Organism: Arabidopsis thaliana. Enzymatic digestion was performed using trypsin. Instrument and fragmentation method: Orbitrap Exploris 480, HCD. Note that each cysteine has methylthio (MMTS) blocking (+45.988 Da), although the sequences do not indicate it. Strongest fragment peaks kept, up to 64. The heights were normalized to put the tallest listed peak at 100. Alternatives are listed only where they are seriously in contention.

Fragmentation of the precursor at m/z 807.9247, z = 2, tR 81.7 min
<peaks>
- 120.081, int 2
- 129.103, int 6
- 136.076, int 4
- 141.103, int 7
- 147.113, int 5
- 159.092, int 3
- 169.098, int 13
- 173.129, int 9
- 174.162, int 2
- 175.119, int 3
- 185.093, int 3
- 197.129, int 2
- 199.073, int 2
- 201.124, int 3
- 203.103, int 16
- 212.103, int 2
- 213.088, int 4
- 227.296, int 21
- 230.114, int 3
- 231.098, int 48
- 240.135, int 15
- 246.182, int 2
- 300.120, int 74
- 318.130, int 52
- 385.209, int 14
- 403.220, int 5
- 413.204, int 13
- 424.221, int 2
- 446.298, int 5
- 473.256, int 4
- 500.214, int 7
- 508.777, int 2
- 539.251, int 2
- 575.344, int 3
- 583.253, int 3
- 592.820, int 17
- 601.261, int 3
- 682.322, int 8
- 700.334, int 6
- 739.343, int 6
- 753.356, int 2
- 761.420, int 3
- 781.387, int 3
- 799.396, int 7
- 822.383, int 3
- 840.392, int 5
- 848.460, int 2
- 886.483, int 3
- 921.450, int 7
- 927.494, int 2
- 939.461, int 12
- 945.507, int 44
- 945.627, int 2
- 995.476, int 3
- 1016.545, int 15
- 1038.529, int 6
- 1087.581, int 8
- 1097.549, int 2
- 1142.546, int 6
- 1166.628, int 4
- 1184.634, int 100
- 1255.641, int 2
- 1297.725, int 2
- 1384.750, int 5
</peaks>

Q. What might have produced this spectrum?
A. TESIPAAPSWETVVK (confident)

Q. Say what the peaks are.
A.
147.113: y1
246.182: y2
446.298: y4
575.344: y5
761.420: y6
848.460: y7
945.507: y8
473.256: y8++
1016.545: y9
508.777: y9++
1087.581: y10
1184.634: y11
592.820: y11++
1297.725: y12
1384.750: y13
231.098: b2
318.130: b3
129.103: y1-H2O
927.494: y8-H2O
1166.628: y11-H2O
213.088: b2-H2O
300.120: b3-H2O
413.204: b4-H2O
203.103: a2
141.103: internal PA-CO
169.098: internal PA
173.129: internal SI-CO
185.093: internal PS
201.124: internal SI
240.135: internal PAA
424.221: internal PAAPS
500.214: internal PSWE
601.261: internal PSWET
700.334: internal PSWETV
159.092: immonium W

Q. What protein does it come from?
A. Protease Do-like 9 (DEGP9, Q9FL12), residues 106 to 120; the same sequence is also encoded elsewhere (other genes: 1).

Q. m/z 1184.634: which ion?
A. Ion y11 is the peak at m/z 1184.634: the last 11 residues (PAAPSWETVVK), charge 1+.

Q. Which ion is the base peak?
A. The ion y11 gives the peak at m/z 1184.634; it corresponds to the last 11 residues (PAAPSWETVVK), charge 1+.